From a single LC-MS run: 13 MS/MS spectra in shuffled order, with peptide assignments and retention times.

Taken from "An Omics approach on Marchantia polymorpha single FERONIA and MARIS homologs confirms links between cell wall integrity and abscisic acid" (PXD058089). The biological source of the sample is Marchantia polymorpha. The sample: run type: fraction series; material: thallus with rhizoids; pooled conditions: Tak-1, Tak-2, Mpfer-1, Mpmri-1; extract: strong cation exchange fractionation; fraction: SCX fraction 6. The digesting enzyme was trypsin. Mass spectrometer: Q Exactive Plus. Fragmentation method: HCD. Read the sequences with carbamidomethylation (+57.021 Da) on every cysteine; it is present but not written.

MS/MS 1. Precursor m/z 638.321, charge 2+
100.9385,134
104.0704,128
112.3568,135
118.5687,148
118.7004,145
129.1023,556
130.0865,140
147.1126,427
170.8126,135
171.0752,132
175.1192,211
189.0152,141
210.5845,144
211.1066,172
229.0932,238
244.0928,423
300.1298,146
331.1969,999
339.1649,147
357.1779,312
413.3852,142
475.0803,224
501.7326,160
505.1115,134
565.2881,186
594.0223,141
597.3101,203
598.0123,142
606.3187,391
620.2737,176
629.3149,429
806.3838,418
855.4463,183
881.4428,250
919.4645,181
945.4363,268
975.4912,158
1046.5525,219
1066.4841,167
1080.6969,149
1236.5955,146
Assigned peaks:
y1 +K: 147.1126
y3 +PS: 331.1969
y7: 806.3838
y8 +L: 919.4645
b2 +EN: 244.0928
b3 +I: 357.1779
b8: 945.4363
y1-H2O: 129.1023
y1-NH3: 130.0865
y10-NH3 2+: 565.2881
b3-H2O: 339.1649
b8-CH4SO: 881.4428
p-CH4SO 2+: 606.3187
p-H2O 2+: 629.3149
Proposed sequence: ENILGM[Oxidation]RDPSK - near certain, 99%
RT: 31.9 min

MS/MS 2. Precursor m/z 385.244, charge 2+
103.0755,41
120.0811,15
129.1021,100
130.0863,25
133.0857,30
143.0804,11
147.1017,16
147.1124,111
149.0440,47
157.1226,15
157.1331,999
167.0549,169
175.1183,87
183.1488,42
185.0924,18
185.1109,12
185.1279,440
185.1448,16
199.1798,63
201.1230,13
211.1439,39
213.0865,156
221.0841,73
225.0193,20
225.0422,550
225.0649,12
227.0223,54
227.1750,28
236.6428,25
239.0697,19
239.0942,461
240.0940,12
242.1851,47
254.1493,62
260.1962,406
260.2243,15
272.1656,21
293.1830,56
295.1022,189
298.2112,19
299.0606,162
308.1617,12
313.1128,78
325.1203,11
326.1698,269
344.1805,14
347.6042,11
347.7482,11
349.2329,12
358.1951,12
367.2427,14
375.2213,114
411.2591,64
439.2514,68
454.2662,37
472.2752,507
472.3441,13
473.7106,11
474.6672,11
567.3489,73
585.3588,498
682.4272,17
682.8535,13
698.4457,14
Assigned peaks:
y1 +K: 147.1124
y2 +L: 260.1962
y3 +D: 375.2213
y4 +P: 472.2752
y4 2+: 236.6428
y5 +L: 585.3588
y5 2+: 293.1830
y6 +I: 698.4457
b2 +AI: 185.1279
b3 +L: 298.2112
y1-H2O: 129.1021
y1-NH3: 130.0863
y2-H2O: 242.1851
y3-NH3: 358.1951
y4-H2O: 454.2662
y5-H2O: 567.3489
a2: 157.1331
internal LP-CO: 183.1488
internal PD-CO: 185.0924
internal IL-CO: 199.1798
internal LP: 211.1439
internal PD: 213.0865
internal IL: 227.1750
internal LPD: 326.1698
internal ILPD: 439.2514
Proposed sequence: AILPDLK - near certain, 99%
RT: 63.3 min

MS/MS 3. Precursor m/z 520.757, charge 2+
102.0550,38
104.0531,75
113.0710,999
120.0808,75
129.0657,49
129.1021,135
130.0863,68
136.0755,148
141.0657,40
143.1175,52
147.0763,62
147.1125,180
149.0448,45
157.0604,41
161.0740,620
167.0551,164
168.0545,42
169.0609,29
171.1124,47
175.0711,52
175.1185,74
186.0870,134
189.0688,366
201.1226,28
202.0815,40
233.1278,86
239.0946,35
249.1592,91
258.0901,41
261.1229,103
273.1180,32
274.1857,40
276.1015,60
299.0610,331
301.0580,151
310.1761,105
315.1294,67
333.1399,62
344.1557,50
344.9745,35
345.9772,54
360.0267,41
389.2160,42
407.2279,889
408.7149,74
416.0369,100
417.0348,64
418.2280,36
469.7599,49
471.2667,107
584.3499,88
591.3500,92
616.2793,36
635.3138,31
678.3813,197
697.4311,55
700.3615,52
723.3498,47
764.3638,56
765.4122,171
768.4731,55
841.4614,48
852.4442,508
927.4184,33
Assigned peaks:
y1 +K: 147.1125
y2 +Y: 310.1761
y3 +P: 407.2279
y5 +AL: 591.3500
y6 +S: 678.3813
y7 +S: 765.4122
y8 +S: 852.4442
b2 +GM: 189.0688
b3 +S: 276.1015
y1-H2O: 129.1021
y1-NH3: 130.0863
y3-H2O: 389.2160
b3-H2O: 258.0901
b7-H2O: 616.2793
a2: 161.0740
internal SS-CO: 147.0763
internal SS-H2O: 157.0604
internal SS: 175.0711
internal PY-CO: 233.1278
internal PY: 261.1229
internal SSSA: 333.1399
imm M: 104.0531
imm Y: 136.0755
Proposed sequence: GMSSSALPYK - near certain, 99%
RT: 43.8 min

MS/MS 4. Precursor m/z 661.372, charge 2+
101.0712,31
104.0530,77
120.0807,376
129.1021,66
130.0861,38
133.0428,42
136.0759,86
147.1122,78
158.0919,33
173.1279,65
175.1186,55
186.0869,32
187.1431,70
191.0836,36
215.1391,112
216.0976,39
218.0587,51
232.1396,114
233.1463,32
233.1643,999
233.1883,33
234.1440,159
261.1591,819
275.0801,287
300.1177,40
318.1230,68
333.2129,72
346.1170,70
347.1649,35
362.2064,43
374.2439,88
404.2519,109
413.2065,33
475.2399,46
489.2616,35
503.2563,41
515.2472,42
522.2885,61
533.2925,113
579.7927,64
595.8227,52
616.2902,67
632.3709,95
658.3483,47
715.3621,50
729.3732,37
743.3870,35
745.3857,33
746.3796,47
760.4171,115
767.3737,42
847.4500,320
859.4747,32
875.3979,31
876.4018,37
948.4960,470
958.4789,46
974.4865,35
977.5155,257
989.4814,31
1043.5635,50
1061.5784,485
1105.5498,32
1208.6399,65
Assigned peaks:
y1 +K: 147.1122
y2 +S: 234.1440
y3 +V: 333.2129
y4 +A: 404.2519
y5 +E: 533.2925
y7 +QV: 760.4171
y8 +S: 847.4500
y9 +T: 948.4960
y10 +L: 1061.5784
y11 +F: 1208.6399
b2 +IF: 261.1591
b3 +L: 374.2439
y1-H2O: 129.1021
y1-NH3: 130.0861
y7-NH3: 743.3870
y10-H2O: 1043.5635
y10-H2O 2+: 522.2885
y11-H2O 2+: 595.8227
a2: 233.1643
internal LT-CO: 187.1431
internal LT: 215.1391
internal SQ: 216.0976
internal FLT: 362.2064
imm Q: 101.0712
imm F: 120.0807
Proposed sequence: IFLTSQVEAVSK - near certain, 99%
RT: 73.1 min

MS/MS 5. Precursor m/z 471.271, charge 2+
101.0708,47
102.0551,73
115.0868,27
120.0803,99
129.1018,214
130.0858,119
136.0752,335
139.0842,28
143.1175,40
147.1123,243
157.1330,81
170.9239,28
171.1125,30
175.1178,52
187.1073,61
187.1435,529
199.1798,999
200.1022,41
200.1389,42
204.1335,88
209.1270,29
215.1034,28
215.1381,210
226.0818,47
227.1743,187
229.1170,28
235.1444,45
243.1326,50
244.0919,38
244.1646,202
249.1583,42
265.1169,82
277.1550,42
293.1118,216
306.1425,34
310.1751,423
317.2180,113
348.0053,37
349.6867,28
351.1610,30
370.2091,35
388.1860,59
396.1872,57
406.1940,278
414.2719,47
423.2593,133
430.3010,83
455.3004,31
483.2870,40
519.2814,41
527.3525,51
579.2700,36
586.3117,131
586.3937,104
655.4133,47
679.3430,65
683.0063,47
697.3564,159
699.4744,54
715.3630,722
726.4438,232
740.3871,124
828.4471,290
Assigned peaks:
y1 +K: 147.1123
y2 +Y: 310.1751
y3 +L: 423.2593
y5 +EY: 715.3630
y6 +I: 828.4471
b2 +LI: 227.1743
b4 +EY: 519.2814
y1-H2O: 129.1018
y1-NH3: 130.0858
y5-H2O: 697.3564
a2: 199.1798
internal IE: 243.1326
internal YL-CO: 249.1583
internal EY-CO: 265.1169
internal YL: 277.1550
internal EY: 293.1118
internal IEY-H2O: 388.1860
internal IEY: 406.1940
imm E: 102.0551
imm Y: 136.0752
Proposed sequence: LIEYLYK - near certain, 99%
Likely interfering peptide: TLAQLGLPK [z=2] - b2 215.1381, y2 244.1646, y4 414.2719, y5 527.3525, y6 655.4133, y7 726.4438
RT: 65.8 min

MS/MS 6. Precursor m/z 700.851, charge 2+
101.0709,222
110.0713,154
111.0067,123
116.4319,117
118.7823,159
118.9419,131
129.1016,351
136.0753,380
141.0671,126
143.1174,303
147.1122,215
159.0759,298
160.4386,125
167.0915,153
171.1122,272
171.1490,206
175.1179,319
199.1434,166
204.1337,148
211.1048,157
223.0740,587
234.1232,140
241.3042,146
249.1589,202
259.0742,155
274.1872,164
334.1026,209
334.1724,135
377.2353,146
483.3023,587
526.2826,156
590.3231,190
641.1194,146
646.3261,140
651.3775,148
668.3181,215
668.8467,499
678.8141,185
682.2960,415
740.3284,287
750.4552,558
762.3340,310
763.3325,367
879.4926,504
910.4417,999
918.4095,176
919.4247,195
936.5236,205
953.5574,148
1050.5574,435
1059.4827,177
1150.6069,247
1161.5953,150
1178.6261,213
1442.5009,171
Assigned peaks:
y2 +M[Oxidation]G: 223.0740
b2 +VV: 199.1434
b4 +QR: 483.3023
b7 +PAV: 750.4552
b8 +E: 879.4926
b9 +G: 936.5236
b10 +N: 1050.5574
b11 +Q: 1178.6261
y2-CH4SO: 159.0759
y3-NH3: 334.1026
b11-NH3: 1161.5953
a2: 171.1490
p-CH4SO 2+: 668.8467
imm Q: 101.0709
Proposed sequence: VVQRPAVEGNQM[Oxidation]G - near certain, 99%
RT: 37.1 min

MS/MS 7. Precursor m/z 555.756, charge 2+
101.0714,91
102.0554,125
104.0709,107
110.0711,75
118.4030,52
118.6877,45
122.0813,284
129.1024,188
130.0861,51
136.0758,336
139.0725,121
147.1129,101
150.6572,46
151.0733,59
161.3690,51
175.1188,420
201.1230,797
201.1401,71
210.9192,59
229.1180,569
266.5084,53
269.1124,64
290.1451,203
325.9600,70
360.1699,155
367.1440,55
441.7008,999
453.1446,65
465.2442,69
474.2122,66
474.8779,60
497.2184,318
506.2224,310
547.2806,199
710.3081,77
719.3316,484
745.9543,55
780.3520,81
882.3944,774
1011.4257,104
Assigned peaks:
y1 +R: 175.1188
y2 +D: 290.1451
y4 +KE: 547.2806
y6 +GD: 719.3316
y6 2+: 360.1699
y7 +Y: 882.3944
y7 2+: 441.7008
y8 2+ +E: 506.2224
b2 +VE: 229.1180
y8-H2O 2+: 497.2184
a2: 201.1230
imm E: 102.0554
imm Y: 136.0758
Proposed sequence: VEYGDKEDR - near certain, 99%
RT: 10.5 min

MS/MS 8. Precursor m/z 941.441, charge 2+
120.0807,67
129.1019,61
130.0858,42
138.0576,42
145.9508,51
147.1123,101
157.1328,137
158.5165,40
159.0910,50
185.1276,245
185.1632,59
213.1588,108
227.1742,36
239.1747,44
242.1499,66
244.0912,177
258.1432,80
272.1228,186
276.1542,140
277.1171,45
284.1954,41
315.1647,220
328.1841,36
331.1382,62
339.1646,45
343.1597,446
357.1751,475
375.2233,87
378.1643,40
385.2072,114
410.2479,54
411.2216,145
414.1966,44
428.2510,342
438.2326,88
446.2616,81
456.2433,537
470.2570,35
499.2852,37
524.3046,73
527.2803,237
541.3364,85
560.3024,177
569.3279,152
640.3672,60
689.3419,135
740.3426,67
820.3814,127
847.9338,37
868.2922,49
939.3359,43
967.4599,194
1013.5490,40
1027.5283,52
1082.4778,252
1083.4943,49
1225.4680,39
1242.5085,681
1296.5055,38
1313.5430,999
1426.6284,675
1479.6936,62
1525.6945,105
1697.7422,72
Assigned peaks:
y1 +K: 147.1123
y2 +E: 276.1542
y3 +V: 375.2233
y4 +A: 446.2616
y5 +N: 560.3024
y6 +E: 689.3419
y7 +M: 820.3814
y8 +F: 967.4599
y9 +D: 1082.4778
y10 +C: 1242.5085
y11 +A: 1313.5430
y12 +L: 1426.6284
y13 +V: 1525.6945
y15 +GD: 1697.7422
b2 +IA: 185.1276
b3 +G: 242.1499
b4 +D: 357.1751
b5 +V: 456.2433
b6 +L: 569.3279
b7 +A: 640.3672
y1-H2O: 129.1019
y1-NH3: 130.0858
y2-H2O: 258.1432
y4-H2O: 428.2510
b4-H2O: 339.1646
b5-H2O: 438.2326
a2: 157.1328
a6: 541.3364
internal VL-CO: 185.1632
internal VL: 213.1588
internal EN: 244.0912
internal GDV: 272.1228
internal VLA: 284.1954
internal DVL: 328.1841
internal AGDV: 343.1597
internal GDVL: 385.2072
internal ENAV: 414.1966
imm F: 120.0807
Proposed sequence: IAGDVLACDFMENAVEK - near certain, 99%
RT: 86.8 min

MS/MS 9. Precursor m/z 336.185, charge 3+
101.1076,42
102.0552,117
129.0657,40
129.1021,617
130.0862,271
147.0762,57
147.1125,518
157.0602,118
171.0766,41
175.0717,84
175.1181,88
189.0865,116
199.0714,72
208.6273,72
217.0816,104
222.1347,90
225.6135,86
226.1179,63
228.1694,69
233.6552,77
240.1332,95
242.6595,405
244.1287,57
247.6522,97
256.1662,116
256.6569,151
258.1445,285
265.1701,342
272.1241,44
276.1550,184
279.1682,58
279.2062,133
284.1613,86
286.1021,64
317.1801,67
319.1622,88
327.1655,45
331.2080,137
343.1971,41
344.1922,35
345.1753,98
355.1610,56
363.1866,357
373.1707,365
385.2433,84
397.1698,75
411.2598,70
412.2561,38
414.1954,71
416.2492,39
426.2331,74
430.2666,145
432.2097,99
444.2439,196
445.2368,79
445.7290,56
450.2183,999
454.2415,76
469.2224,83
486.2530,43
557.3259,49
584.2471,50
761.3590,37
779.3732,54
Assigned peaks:
y1 +K: 147.1125
y2 +E: 276.1550
y3 +S: 363.1866
y4 +S: 450.2183
y4 2+: 225.6135
y7 +DTL: 779.3732
y8 2+ +K: 454.2415
b2 +VK: 228.1694
b3 +D: 343.1971
b4 +T: 444.2439
b5 +L: 557.3259
b5 2+: 279.1682
y1-H2O: 129.1021
y1-NH3: 130.0862
y2-H2O: 258.1445
y3-H2O: 345.1753
y4-H2O: 432.2097
y7-H2O: 761.3590
y8-H2O 2+: 445.2368
y8-NH3 2+: 445.7290
b4-H2O: 426.2331
a4: 416.2492
internal SS-CO: 147.0762
internal SS-H2O: 157.0602
internal SS: 175.0717
internal DT-CO: 189.0865
internal DT-H2O: 199.0714
internal DT: 217.0816
internal KD: 244.1287
imm K: 101.1076
imm E: 102.0552
Proposed sequence: VKDTLSSEK - near certain, 99%
RT: 9.0 min

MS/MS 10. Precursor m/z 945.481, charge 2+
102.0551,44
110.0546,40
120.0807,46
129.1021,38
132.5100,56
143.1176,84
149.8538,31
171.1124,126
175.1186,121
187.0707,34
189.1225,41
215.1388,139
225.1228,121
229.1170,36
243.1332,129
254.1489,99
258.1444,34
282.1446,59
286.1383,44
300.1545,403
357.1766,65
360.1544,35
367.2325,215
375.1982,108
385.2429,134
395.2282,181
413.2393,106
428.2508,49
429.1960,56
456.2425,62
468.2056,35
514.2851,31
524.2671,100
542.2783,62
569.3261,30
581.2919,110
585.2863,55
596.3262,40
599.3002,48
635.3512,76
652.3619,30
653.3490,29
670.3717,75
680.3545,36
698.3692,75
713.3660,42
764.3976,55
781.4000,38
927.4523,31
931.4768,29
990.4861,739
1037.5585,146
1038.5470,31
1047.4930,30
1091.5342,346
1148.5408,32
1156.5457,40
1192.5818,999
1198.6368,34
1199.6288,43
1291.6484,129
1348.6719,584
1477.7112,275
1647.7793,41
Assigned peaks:
y1 +R: 175.1186
y3 +AE: 375.1982
y5 +FI: 635.3512
y6 +E: 764.3976
y8 +PE: 990.4861
y9 +T: 1091.5342
y10 +T: 1192.5818
y11 +V: 1291.6484
y12 +G: 1348.6719
y13 +E: 1477.7112
b2 +EL: 243.1332
b3 +G: 300.1545
b4 +L: 413.2393
b5 +E: 542.2783
b6 +G: 599.3002
b7 +V: 698.3692
b2-H2O: 225.1228
b3-H2O: 282.1446
b4-H2O: 395.2282
b5-H2O: 524.2671
b6-H2O: 581.2919
b7-H2O: 680.3545
b8-H2O: 781.4000
a1: 102.0551
a2: 215.1388
a4: 385.2429
a5: 514.2851
a7: 670.3717
internal LG-CO: 143.1176
internal LG: 171.1124
internal EG: 187.0707
internal GVT: 258.1444
internal EGV: 286.1383
internal GLEG: 357.1766
internal TTPE: 429.1960
imm F: 120.0807
Proposed sequence: ELGLEGVTTPEEFIAER - near certain, 99%
RT: 87.6 min

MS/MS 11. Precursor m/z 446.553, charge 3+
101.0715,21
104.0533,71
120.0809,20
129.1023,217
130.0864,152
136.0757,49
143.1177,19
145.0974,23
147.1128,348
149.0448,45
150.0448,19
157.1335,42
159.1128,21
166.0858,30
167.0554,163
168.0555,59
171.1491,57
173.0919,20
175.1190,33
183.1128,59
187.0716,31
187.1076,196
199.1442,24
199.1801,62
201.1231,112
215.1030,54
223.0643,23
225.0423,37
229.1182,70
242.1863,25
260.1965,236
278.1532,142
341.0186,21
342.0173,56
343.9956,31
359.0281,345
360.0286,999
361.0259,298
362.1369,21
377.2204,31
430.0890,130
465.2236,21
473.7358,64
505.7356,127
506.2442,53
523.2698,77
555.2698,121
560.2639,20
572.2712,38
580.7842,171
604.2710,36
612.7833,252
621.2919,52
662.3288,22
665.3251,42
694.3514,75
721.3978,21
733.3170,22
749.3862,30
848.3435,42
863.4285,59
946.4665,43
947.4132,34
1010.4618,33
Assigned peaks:
y1 +K: 147.1128
y2 +M: 278.1532
y3 +V: 377.2204
y5 +DE: 621.2919
y6 +K: 749.3862
y7 +N: 863.4285
y8 +M[Oxidation]: 1010.4618
y8 2+: 505.7356
y9 2+ +V: 555.2698
y10 2+ +D: 612.7833
b2 +ID: 229.1182
y1-H2O: 129.1023
y1-NH3: 130.0864
y8-CH4SO: 946.4665
y8-CH4SO 2+: 473.7358
y9-CH4SO 2+: 523.2698
y10-CH4SO 2+: 580.7842
a2: 201.1231
internal DVM[Oxidation]: 362.1369
imm M: 104.0533
Proposed sequence: IDVM[Oxidation]NKDEVMK - near certain, 99%
RT: 34.1 min

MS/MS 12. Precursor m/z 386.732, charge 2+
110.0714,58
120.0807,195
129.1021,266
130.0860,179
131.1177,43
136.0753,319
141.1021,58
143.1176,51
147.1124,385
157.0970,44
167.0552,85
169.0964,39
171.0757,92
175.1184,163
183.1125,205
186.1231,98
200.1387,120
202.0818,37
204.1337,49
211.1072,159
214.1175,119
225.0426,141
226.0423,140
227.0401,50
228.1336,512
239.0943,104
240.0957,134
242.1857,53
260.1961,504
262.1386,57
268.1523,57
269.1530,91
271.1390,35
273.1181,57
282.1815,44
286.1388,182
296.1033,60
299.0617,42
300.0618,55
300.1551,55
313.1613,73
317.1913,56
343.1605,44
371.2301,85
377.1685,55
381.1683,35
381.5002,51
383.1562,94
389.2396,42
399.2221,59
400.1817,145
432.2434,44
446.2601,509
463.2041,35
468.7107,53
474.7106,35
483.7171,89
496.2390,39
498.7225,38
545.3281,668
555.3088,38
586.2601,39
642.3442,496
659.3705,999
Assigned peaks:
y1 +K: 147.1124
y2 +L: 260.1961
y3 +E: 389.2396
y4 +G: 446.2601
y5 +V: 545.3281
y6 +N: 659.3705
b2 +IN: 228.1336
y1-H2O: 129.1021
y1-NH3: 130.0860
y2-H2O: 242.1857
y3-H2O: 371.2301
y6-NH3: 642.3442
b2-NH3: 211.1072
b5-NH3: 496.2390
a2: 200.1387
internal VG: 157.0970
internal NV-CO: 186.1231
internal NV: 214.1175
internal NVG: 271.1390
internal VGE: 286.1388
internal GEL: 300.1551
internal VGEL: 399.2221
internal NVGE: 400.1817
Proposed sequence: INVGELK - near certain, 99%
RT: 41.8 min

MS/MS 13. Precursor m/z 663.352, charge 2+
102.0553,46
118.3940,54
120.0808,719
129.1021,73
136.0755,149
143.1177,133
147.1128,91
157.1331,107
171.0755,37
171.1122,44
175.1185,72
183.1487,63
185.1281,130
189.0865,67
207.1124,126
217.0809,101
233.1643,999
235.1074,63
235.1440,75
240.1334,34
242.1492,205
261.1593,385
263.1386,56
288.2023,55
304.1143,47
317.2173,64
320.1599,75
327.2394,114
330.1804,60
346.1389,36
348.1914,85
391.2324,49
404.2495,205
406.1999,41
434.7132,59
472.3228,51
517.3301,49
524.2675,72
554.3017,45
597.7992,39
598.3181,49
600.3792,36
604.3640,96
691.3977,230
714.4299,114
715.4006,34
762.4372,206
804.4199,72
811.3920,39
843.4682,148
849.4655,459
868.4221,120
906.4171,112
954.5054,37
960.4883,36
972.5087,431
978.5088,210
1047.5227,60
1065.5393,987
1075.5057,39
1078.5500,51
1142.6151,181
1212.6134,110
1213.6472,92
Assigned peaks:
y1 +K: 147.1128
y3 +GL: 317.2173
y4 +S: 404.2495
y5 +I: 517.3301
y6 +S: 604.3640
y7 +S: 691.3977
y8 +A: 762.4372
y9 +S: 849.4655
y10 +E: 978.5088
y11 +S: 1065.5393
y12 +F: 1212.6134
b2 +LF: 261.1593
b3 +S: 348.1914
y1-H2O: 129.1021
y11-H2O: 1047.5227
y11-H2O 2+: 524.2675
y12-H2O 2+: 597.7992
b3-H2O: 330.1804
a2: 233.1643
internal GL-CO: 143.1177
internal GL: 171.1122
internal SE-CO: 189.0865
internal FS-CO: 207.1124
internal SE: 217.0809
internal FS: 235.1074
internal SES: 304.1143
imm E: 102.0553
imm F: 120.0808
Proposed sequence: LFSESASSISGLK - near certain, 99%
Likely interfering peptide: LAGIEENQALLR [z=2] - y1 175.1185, b2 185.1281, b3 242.1492, y2 288.2023, y4 472.3228, y5 600.3792, y7 843.4682, y8 972.5087, y10 1142.6151, y11 1213.6472
RT: 69.7 min